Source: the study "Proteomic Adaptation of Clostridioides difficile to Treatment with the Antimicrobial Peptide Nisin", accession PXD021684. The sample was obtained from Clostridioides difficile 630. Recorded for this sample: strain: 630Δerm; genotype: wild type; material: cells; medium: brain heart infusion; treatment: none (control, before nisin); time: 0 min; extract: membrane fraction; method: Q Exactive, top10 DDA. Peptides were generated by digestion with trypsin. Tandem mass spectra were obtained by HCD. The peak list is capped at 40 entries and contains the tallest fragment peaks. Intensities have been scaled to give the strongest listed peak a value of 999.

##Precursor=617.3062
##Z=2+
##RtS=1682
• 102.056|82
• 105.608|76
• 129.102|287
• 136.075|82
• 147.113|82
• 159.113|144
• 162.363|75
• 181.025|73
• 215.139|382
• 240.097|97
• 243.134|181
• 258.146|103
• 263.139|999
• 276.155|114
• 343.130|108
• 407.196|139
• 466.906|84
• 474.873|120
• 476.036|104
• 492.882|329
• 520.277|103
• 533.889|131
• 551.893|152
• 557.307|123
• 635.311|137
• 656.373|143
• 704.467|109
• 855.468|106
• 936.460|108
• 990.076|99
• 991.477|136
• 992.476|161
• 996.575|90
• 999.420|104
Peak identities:
147.113	y1+ +K
276.155	y2+ +E
407.196	y3+ +M
520.277	y4+ +I
635.311	y5+ +D
991.477	y8+ +EQV
243.134	b2+ +IE
129.102	y1-H2O+
258.146	y2-H2O+
215.139	a2+
102.056	E immonium
992.476	y8+ 13C
Leading candidate: IEEQVDIMEK (99%)
Modifications: none; Molecular formula: C52H88N12O20S; Intensity explained: 36%; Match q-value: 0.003; Taxon: Clostridioides difficile; Observed mass: 1232.598 Da; Order not fixed by the main ion series: I1-E2, E3-V5